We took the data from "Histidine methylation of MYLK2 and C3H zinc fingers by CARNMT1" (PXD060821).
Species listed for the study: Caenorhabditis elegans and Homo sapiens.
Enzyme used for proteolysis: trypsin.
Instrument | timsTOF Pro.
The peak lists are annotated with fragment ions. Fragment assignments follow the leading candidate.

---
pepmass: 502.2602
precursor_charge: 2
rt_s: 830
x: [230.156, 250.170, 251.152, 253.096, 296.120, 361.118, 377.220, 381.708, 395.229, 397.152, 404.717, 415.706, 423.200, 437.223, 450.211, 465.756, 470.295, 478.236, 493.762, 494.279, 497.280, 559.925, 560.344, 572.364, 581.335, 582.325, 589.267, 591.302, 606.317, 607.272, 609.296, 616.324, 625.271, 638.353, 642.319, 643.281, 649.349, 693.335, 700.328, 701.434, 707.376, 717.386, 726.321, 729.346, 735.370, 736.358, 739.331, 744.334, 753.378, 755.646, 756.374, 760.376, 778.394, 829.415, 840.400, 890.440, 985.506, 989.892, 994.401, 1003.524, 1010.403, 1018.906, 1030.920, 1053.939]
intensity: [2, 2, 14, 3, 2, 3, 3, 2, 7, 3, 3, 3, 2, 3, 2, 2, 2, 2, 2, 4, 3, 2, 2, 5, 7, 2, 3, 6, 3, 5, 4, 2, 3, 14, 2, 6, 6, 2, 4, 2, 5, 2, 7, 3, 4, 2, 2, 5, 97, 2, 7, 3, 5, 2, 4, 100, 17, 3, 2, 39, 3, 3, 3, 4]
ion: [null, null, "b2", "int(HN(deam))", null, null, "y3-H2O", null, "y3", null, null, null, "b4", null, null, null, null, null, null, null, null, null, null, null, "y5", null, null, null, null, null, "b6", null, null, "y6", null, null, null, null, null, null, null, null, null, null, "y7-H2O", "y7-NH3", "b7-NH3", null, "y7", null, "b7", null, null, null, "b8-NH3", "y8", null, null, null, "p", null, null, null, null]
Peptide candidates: {"IHN(deam)GSVFTK": "confident, 99%"}
PTMs: deamidation on N3; Molecular formula: C45H70N12O14; Theoretical neutral mass: 1002.5134 Da; Mass error: -7.6 ppm; Matched intensity: 65%; Bonds covered: 6 of 8; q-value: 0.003; Species: Homo sapiens; Precursor neutral mass: 1002.506 Da